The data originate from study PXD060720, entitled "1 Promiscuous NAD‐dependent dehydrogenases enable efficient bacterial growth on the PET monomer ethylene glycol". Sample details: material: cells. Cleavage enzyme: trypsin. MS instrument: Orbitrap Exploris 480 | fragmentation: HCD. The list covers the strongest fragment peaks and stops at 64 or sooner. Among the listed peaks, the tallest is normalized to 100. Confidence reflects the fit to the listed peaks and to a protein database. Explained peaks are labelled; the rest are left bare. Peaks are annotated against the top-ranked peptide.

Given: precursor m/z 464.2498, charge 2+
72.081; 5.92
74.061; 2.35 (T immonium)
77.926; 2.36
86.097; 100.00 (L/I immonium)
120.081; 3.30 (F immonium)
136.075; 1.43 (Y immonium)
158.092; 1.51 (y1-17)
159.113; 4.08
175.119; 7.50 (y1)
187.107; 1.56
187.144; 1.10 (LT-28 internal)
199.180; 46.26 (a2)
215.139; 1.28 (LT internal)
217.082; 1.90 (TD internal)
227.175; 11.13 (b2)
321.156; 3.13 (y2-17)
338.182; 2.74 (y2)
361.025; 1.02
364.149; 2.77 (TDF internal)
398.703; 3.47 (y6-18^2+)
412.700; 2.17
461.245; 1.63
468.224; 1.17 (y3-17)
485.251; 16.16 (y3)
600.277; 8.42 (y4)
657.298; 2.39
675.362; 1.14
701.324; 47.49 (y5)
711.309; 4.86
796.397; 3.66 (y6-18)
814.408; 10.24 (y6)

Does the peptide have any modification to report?
No.

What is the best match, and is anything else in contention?
LLTDFYR [confident, 99%]

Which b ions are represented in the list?
b2.

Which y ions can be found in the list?
y1, y2, y3, y4, y5 and y6.

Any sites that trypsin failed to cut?
No missed cleavages.

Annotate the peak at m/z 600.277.
The identity of the m/z 600.277 peak is y4: the last 4 residues (DFYR), charge 1+.